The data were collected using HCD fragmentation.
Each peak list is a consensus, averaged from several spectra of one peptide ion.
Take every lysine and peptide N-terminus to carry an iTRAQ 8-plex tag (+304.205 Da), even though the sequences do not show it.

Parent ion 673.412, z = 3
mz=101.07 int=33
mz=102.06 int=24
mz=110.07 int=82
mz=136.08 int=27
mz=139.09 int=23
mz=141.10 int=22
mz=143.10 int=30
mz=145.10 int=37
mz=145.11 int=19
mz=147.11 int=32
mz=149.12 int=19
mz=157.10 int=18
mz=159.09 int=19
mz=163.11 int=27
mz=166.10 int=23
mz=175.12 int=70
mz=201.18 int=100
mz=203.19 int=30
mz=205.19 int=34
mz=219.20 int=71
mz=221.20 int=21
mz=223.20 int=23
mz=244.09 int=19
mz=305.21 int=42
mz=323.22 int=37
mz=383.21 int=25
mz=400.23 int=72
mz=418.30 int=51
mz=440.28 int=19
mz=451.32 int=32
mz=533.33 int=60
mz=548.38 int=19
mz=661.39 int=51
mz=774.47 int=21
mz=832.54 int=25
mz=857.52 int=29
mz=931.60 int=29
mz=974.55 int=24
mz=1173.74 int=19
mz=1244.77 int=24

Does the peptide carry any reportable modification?
No, none to report.

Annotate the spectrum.
175.12 -> y1 +R; 400.23 -> y3 +PQ; 832.54 -> y4 +K; 931.60 -> y5 +V; 1173.74 -> y7 +EI; 1244.77 -> y8 +A; 418.30 -> b1 +L; 533.33 -> b2 +D; 661.39 -> b3 +Q; 774.47 -> b4 +L; 974.55 -> b6 +AE; 383.21 -> y3-NH3; 101.07 -> imm. Q; 102.06 -> imm. E; 305.21 -> cleaved tag

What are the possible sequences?
LDQLAEIVKPQR
Probability correct: 99%
Lower-ranked matches: none

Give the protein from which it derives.
Ribosome-binding ATPase YchF (ychF, P0ABU2), residues 51 to 62.

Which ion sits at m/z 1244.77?
The ion y8 gives the peak at m/z 1244.77; it corresponds to the last 8 residues (AEIVKPQR), charge 1+.

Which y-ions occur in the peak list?
y1, y3, y4, y5, y7 and y8.

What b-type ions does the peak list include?
b1, b2, b3, b4 and b6.